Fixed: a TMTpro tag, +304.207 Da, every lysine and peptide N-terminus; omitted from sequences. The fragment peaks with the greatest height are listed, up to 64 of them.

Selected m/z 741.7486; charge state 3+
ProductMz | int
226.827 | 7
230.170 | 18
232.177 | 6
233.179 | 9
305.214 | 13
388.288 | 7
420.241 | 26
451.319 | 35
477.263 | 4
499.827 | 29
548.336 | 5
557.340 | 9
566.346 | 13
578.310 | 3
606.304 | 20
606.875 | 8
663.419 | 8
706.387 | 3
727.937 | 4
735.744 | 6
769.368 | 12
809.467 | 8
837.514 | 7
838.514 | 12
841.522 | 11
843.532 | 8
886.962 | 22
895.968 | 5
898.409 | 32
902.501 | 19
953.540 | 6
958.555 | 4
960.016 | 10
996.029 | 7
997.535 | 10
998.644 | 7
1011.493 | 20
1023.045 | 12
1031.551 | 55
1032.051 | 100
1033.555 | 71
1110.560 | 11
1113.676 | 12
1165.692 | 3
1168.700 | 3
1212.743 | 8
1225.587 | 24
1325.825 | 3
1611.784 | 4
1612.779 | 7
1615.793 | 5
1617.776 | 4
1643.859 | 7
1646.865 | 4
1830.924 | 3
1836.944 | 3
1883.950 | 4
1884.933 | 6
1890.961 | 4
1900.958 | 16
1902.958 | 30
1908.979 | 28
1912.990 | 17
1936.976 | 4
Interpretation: DGEYEIVDKDK (99%)
Mass error: -0.6 ppm; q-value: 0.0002; Source protein: DNA-directed RNA polymerase subunit beta (rpoB, Q6MJ09); Order not fixed by the main ion series: none
Matched peaks:
  305.214 tag ion
  420.241 b1
  451.319 y1
  477.263 b2
  499.827 y3²⁺
  548.336 y2-H2O
  557.340 y4²⁺
  566.346 y2
  578.310 a3
  606.304 b3
  606.875 y5²⁺
  663.419 y6²⁺
  727.937 y7²⁺
  735.744 precursor-H2O³⁺
  769.368 b4
  809.467 y8²⁺
  886.962 b10²⁺
  898.409 b5
  902.501 y10²⁺
  998.644 y3
  1011.493 b6
  1110.560 b7
  1113.676 y4
  1212.743 y5
  1225.587 b8
  1325.825 y6

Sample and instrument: The material is from Bdellovibrio bacteriovorus HD100. Recorded for this sample: strain: HD100 and K-12 MG1655; material: cell pellet; genotype: wild type; medium: Ca/HEPES buffer. The peptides result from digestion with trypsin. Note that the instrument was Orbitrap Fusion Lumos.